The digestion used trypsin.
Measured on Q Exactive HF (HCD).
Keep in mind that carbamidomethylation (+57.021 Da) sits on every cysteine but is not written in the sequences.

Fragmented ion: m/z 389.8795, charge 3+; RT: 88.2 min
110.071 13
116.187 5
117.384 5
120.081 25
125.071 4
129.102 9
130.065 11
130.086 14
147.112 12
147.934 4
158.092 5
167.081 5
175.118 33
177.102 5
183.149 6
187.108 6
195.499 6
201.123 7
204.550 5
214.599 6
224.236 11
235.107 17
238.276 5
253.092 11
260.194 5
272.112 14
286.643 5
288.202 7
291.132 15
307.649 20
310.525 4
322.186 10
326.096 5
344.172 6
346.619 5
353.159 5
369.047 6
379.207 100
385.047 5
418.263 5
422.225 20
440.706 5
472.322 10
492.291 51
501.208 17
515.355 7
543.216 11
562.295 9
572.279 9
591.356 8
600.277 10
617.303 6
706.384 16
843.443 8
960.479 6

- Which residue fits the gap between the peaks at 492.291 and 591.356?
  The separation is 99.065, consistent with valine (V) at residue mass 99.068.

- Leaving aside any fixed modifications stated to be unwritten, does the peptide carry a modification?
  None.

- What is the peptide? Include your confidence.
  #1 NPIHDVLGFR (0.99)

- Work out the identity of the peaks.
  175.12 = y1; 322.19 = y2; 379.21 = y3; 492.29 = y4; 591.36 = y5; 706.38 = y6; 843.44 = y7; 422.23 = y7++; 158.09 = y1-NH3; 253.09 = internal-HD; 562.30 = internal-PIHDV; 110.07 = imm. H; 120.08 = imm. F